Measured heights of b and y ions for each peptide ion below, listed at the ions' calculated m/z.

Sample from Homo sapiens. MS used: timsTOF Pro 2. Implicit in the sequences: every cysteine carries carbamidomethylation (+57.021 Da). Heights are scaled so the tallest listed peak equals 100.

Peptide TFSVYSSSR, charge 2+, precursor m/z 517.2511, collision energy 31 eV
349.1830,100(y3) 435.2238,72(b4) 599.2784,57(y5) 785.3788,44(y7) 685.3192,40(b6) 932.4472,33(y8) 698.3468,26(y6) 859.3832,25(b8)

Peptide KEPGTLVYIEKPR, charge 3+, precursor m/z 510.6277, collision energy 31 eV
805.4567,100(y6) 321.7003,92(y5²⁺) 559.8320,58(y9²⁺) 642.3933,57(y5) 529.3093,51(y4) 701.3904,48(y12²⁺) 452.7662,46(y7²⁺) 636.8691,46(y11²⁺) 626.3508,38(b6) 725.4192,36(b7)
1001.5666,33(b9) 513.2667,31(b5) 403.2320,30(y6²⁺) 355.1976,29(b3) 904.5251,26(y7) 1175.6783,25(y10) 400.2667,25(y3) 588.3428,22(y10²⁺) 1017.6091,20(y8) 888.4825,18(b8)
412.2191,18(b4) 258.1448,17(b2)

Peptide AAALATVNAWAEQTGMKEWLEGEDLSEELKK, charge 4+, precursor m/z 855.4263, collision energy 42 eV
1010.9984,100(y17²⁺) 499.2875,77(b6) 214.1186,74(b3) 1225.5914,68(y21²⁺) 481.2637,52(y8²⁺) 1411.1711,52(y24²⁺) 327.2027,51(b4) 1147.5841,47(y10) 1276.6267,45(y11) 1389.7108,43(y12)
1061.5222,39(y18²⁺) 961.5201,19(y8)

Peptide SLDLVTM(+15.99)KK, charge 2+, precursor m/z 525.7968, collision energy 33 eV
316.1503,100(b3) 735.4433,95(y6) 622.3593,88(y5) 850.4703,81(y7) 523.2908,44(y4) 422.2432,34(y3) 904.4808,32(b8)

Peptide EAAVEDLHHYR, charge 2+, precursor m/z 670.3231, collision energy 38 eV
338.1823,100(y2) 612.3001,91(y4) 725.3842,86(y5) 1068.5221,77(y8) 272.1241,72(b3) 475.2412,62(y3) 615.2620,62(b6) 371.1925,51(b4) 1002.4639,50(b9) 840.4111,44(y6)
969.4537,43(y7) 1139.5592,22(y9)

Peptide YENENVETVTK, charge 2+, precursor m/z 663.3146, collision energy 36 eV
407.1561,100(b3) 1033.5160,86(y9) 790.4305,72(y7) 676.3876,68(y6) 448.2766,66(y4) 749.3101,65(b6) 577.3192,54(y5) 650.2416,45(b5) 1162.5586,22(y10)

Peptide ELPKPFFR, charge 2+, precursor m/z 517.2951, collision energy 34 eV
566.3085,100(y4) 791.4563,67(y6) 469.2558,43(y3) 694.4035,27(y5) 243.1339,19(b2) 904.5403,15(y7) 859.4713,11(b7)

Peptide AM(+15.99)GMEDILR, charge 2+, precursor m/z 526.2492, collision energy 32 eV
833.4186,100(y7) 516.3140,96(y4) 401.2871,78(y3) 645.3566,63(y5) 776.3971,31(y6) 980.4540,30(y8)

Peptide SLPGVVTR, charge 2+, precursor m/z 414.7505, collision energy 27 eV
531.3250,100(y5) 375.2350,75(y3) 474.3035,67(y4) 628.3777,67(y6) 741.4617,42(y7)

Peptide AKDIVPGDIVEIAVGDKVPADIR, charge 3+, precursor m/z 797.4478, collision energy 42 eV
932.5124,100(y18²⁺) 527.3188,87(b5) 796.4199,74(b8) 1038.5886,62(y20²⁺) 315.1663,61(b3) 982.0466,53(y19²⁺) 428.2504,51(b4) 883.9860,50(y17²⁺) 661.3718,42(b13²⁺) 535.3036,40(y10²⁺)
569.3112,37(b11²⁺) 1096.1021,37(y21²⁺) 399.7452,35(y7²⁺) 741.4197,35(y14²⁺) 970.5316,35(y9) 797.9618,34(y15²⁺) 485.7694,33(y9²⁺) 288.2030,32(y2) 571.3198,31(y5) 1382.7638,31(y13)
691.8856,31(y13²⁺) 624.3715,30(b6) 670.3882,29(y6) 798.4832,28(y7) 909.5040,27(b9) 910.5118,27(b18²⁺) 796.9302,26(b16²⁺) 1140.6372,25(y11) 1052.0702,22(b21²⁺) 1321.7362,22(b13)
1069.6000,21(y10) 1420.8046,20(b14) 1253.7212,17(y12) 1137.6150,16(b11) 1592.8530,9(b16) 1008.5724,6(b10) 913.5101,4(y8)

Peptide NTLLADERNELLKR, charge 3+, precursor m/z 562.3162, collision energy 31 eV
735.4254,100(y12²⁺) 622.3413,53(y10²⁺) 529.3820,49(y4) 529.3093,32(y8²⁺) 586.8228,31(y9²⁺) 464.7880,31(y7²⁺) 785.9492,31(y13²⁺) 416.2980,30(y3) 216.0979,29(b2) 678.8834,24(y11²⁺)
772.4676,16(y6) 442.2660,15(b4)

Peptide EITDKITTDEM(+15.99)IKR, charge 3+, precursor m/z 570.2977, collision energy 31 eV
625.8423,100(y10²⁺) 561.7948,85(y9²⁺) 416.2980,82(y3) 563.3334,76(y4) 733.8796,74(y12²⁺) 683.3558,67(y11²⁺) 459.2086,66(b4) 1293.5879,66(b11) 243.1339,64(b2) 1017.5099,63(b9)
692.3760,60(y5) 801.4352,60(b7) 1122.5824,59(y9) 700.3876,52(b6) 908.4506,45(y7) 807.4029,22(y6) 346.6916,21(y5²⁺) 1009.4983,12(y8)

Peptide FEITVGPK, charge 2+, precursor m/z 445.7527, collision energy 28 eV
614.3872,100(y6) 743.4298,59(y7) 501.3031,55(y5) 277.1183,47(b2) 400.2554,44(y4) 744.3926,30(b7)

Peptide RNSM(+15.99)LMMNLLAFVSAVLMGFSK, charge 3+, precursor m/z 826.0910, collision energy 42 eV
554.2590,100(b9²⁺) 497.7170,83(b8²⁺) 1220.5948,70(b10) 682.3593,67(y6) 852.4648,67(y8) 749.3433,66(b6) 781.4277,63(y7) 505.2188,57(b4) 1291.6320,42(b11) 569.2752,39(y5)
939.4968,39(y9) 1185.6337,18(y11) 618.3028,8(b5) 769.3880,8(b13²⁺)